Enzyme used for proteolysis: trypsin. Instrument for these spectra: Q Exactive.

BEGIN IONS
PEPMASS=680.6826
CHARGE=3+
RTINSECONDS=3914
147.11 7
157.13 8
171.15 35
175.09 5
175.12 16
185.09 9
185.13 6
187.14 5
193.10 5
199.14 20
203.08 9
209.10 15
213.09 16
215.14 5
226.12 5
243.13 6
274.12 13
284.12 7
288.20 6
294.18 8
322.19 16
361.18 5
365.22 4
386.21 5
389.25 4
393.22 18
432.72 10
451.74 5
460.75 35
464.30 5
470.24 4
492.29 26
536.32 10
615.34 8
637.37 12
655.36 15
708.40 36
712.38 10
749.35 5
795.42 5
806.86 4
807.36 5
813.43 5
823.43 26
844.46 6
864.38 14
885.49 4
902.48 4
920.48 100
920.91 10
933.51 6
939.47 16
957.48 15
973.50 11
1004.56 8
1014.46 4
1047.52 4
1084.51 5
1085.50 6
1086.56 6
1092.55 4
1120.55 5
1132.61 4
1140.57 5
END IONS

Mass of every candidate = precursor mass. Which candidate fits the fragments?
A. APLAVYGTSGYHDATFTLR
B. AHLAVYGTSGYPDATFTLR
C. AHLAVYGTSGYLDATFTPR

Which one? B, AHLAVYGTSGYPDATFTLR.

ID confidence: highly likely, 90%
Ion assignments: y8 = 920.48, y6 = 708.40, y8(2+) = 460.75, y7 = 823.43, b5 = 492.29, b4 = 393.22, b3 = 322.19, y1 = 175.12, b10-18 = 939.47, internal PD = 213.09, b2 = 209.10, b10 = 957.48, b6 = 655.36, y5 = 637.37, b7 = 712.38, y4 = 536.32, internal PD-28 = 185.09, internal LA-28 = 157.13, internal PDA = 284.12, y2 = 288.20, internal LA = 185.13, b8 = 813.43, a5 = 464.30, b11 = 1120.55, y10 = 1140.57, internal TL-28 = 187.14, y8-18(2+) = 451.74, internal TL = 215.14, b8-18 = 795.42, y3 = 389.25, y8-18 = 902.48, b10-18(2+) = 470.24, a11 = 1092.55